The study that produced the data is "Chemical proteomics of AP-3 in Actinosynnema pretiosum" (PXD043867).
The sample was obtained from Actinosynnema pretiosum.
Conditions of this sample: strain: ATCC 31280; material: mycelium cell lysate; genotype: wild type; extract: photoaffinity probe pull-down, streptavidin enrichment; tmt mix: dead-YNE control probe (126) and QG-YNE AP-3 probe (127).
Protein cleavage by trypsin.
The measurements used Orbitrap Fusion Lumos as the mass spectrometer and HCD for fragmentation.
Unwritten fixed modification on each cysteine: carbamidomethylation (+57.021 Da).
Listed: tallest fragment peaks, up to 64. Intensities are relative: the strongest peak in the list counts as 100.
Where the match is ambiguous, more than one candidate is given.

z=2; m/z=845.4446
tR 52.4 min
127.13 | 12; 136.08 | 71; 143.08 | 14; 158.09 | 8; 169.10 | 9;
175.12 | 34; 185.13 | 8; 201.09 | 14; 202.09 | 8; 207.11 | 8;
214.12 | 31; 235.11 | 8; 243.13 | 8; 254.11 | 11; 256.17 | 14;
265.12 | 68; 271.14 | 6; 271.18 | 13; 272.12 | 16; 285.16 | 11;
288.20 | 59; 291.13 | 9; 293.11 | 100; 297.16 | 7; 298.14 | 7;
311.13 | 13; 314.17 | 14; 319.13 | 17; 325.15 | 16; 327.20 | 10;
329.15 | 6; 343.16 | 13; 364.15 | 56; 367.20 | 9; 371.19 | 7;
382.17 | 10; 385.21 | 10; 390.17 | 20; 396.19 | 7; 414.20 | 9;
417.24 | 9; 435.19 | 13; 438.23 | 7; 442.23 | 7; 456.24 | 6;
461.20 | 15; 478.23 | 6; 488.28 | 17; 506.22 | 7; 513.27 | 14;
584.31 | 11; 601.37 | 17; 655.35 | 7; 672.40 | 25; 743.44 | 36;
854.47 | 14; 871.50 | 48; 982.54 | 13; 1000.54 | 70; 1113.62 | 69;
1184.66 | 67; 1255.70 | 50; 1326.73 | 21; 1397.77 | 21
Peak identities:
136.08,Y immonium
143.08,internal AA
158.09,y1-NH3
175.12,y1
185.13,internal AL
201.09,internal EA
214.12,internal AAA
243.13,internal LE
254.11,internal EAA-H2O
256.17,internal AAL
265.12,a2
271.14,internal QAA
271.18,y2-NH3
272.12,internal EAA
285.16,internal AAAA
288.20,y2
293.11,b2
311.13,internal EQA-H2O
314.17,internal ALE
327.20,internal AAAL
329.15,internal EQA
343.16,internal EAAA
364.15,b3
371.19,internal LEQ
385.21,internal AALE
417.24,y3
435.19,b4
442.23,internal ALEQ
478.23,a5
488.28,y4
506.22,b5
601.37,y5
672.40,y6
743.44,y7
854.47,y8-NH3
871.50,y8
982.54,y9-H2O
1000.54,y9
1113.62,y10
1184.66,y11
1255.70,y12
1326.73,y13
1397.77,y14
Peptide candidates: {"YEAAAALEQAALAELR": 0.99}
Molecular formula: C74H120N20O25
Intensity explained: 84%
Protein: citrate synthase (unknown stereospecificity) (KCV87_17990, A0AA45L254)